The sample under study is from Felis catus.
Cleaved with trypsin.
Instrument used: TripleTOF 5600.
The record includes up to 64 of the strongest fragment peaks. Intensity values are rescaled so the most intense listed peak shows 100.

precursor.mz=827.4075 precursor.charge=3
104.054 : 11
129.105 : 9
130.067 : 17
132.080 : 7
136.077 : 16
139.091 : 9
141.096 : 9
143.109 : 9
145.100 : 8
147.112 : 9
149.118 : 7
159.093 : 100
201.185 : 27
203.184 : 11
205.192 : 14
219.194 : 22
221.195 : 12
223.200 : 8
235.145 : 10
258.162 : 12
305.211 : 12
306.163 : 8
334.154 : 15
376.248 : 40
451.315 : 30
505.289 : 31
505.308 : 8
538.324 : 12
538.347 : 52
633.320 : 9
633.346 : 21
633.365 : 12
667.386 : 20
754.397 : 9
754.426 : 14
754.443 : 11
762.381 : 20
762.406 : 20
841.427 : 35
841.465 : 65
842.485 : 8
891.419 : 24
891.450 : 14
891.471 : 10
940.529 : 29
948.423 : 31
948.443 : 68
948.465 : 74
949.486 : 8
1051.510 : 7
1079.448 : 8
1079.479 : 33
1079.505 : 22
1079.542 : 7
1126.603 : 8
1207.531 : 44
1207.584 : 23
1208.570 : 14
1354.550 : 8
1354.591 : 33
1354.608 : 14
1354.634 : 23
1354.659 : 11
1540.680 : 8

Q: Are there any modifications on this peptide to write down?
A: Yes. To report: an iTRAQ 8-plex tag on the N-terminus and an iTRAQ 8-plex tag on K16.

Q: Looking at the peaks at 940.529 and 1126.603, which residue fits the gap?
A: With a residue mass of 186.079, tryptophan (W) matches the gap of 186.074.

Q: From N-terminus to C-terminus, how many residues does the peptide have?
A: Number of residues: 16.

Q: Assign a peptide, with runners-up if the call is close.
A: [iTRAQ8plex]-AEQEEGMQFWVSSESK[iTRAQ8plex] [99%]

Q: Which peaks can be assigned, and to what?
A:
- imm M, 104.054
- imm W, 159.093
- intact tag, 305.211
- FW internal, 334.154
- b1, 376.248
- y1, 451.315
- b2, 505.289
- y2, 538.347
- b3, 633.346
- y3, 667.386
- y4, 754.426
- b4, 762.381
- y5, 841.465
- b5, 891.450
- y6, 940.529
- b6, 948.465
- b7, 1079.505
- y7, 1126.603
- b9, 1354.634
- b10, 1540.680